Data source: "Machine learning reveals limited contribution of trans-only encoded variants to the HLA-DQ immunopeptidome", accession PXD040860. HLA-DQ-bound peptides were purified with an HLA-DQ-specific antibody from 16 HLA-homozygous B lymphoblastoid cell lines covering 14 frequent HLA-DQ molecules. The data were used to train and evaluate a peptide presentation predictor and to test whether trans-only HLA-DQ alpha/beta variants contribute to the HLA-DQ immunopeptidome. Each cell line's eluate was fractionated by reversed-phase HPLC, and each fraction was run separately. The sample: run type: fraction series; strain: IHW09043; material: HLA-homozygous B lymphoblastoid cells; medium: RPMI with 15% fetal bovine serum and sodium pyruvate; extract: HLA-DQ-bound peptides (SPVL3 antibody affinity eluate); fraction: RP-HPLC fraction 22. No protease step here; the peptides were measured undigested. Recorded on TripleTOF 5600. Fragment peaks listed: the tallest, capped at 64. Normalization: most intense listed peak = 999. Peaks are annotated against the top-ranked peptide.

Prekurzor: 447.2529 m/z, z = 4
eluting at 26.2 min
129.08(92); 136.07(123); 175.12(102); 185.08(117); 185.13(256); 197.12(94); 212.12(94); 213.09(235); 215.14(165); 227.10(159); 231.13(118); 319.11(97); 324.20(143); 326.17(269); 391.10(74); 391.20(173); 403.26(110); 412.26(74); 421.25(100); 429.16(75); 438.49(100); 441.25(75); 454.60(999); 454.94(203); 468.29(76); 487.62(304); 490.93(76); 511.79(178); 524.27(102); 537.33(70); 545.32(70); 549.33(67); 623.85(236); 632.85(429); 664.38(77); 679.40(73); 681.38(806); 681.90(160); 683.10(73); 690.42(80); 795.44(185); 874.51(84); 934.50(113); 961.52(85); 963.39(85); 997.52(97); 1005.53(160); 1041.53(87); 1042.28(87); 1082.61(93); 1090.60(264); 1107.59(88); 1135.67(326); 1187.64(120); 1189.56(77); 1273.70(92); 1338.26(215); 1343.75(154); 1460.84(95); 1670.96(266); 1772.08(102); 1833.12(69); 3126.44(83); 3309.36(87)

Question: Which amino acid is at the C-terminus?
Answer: It is arginine (R).

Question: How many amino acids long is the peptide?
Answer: It contains 15 residues.

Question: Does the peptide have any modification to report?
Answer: No.

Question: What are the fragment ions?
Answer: y1 175.12; y3 391.20; y6 795.44; y8++ 511.79; y9 1135.67; y10++ 632.85; y11++ 681.38; y11+++ 454.60; y12 1460.84; y12+++ 487.62; y14 1670.96; b2 213.09; b3 326.17; y7-NH3 934.50; y8-NH3 1005.53; y10-H2O++ 623.85; y11-H2O 1343.75; internal PE 227.10; Imm-Y 136.07

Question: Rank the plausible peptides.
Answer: DPLVPEIARIYKTDR
Estimated confidence: 99%

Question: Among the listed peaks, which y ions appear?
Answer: y1, y3, y6, y8, y9, y10, y11, y12 and y14.

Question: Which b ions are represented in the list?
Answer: b2 and b3.